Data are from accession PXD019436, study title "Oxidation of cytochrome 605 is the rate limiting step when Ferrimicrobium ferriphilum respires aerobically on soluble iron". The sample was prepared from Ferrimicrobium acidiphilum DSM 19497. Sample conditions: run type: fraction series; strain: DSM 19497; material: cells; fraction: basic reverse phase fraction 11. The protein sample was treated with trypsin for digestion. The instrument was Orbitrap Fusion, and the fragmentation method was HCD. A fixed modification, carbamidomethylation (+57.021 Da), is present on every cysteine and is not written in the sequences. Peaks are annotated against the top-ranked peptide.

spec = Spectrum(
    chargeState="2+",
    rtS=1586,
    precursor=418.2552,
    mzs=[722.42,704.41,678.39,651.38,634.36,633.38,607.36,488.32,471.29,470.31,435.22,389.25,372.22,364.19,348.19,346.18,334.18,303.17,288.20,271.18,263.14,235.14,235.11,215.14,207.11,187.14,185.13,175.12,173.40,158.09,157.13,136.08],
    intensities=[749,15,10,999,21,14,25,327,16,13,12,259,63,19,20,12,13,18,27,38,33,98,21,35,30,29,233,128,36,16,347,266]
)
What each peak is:
y1: 175.12
y2: 288.20
y3: 389.25
y4: 488.32
y5: 651.38
y6: 722.42
b2: 185.13
b3: 348.19
y1-NH3: 158.09
y2-NH3: 271.18
y3-NH3: 372.22
y4-H2O: 470.31
y4-NH3: 471.29
y5-H2O: 633.38
y5-NH3: 634.36
y6-H2O: 704.41
a2: 157.13
int TL-CO: 187.14
int AY-CO: 207.11
int TL: 215.14
int AY: 235.11
int YV-CO: 235.14
int YV: 263.14
int AYV: 334.18
int YVT-H2O: 346.18
int YVT: 364.19
int AYVT: 435.22
immonium Y: 136.08
Leading candidate: IAYVTLR [99%]
Precursor mass error: -0.6 ppm
Matched intensity: 98%
Bond coverage: 6 of 6
From protein: Large ribosomal subunit protein uL23 (rplW, A0A0D8FXM9)